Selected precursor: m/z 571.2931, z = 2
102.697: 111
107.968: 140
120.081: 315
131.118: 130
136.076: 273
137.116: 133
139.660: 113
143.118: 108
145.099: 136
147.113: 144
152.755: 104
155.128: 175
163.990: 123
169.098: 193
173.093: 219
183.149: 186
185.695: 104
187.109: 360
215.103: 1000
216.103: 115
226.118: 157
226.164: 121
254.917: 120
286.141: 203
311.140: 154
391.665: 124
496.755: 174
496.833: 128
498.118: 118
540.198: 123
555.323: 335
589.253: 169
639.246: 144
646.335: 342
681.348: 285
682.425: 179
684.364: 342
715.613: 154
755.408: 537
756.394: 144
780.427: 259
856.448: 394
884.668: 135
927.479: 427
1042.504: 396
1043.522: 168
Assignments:
- 155.13: y1
- 226.16: y2
- 555.32: y5
- 684.36: y6
- 755.41: y7
- 856.45: y8
- 927.48: y9
- 1042.50: y10
- 215.10: b2
- 286.14: b3
- 137.12: y1-H2O
- 187.11: a2
- 173.09: internal AT
Interpretation: VDATAETDLAK[Label:13C(6)15N(2)] (0.90)
Formula: C41[13C]6H80N10[15N]2O20
Matched intensity: 46%
Backbone bonds with an ion: 8 of 10
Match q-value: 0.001
Neutral mass: 1140.572 Da
Residues the ladder does not order: T7-L9

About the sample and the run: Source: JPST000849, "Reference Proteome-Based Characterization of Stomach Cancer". The sample is from Homo sapiens. Gastric cancer cell lysates mixed with a heavy SILAC-labelled reference proteome, digested, peptides fractionated, and fractions analysed by LC-MS/MS on a Q Exactive. Recorded for this sample: strain: MKN-74; material: cells; health: stomach cancer; fraction: fraction 7. Enzyme: trypsin. Acquisition details: instrument Q Exactive, fragmentation HCD.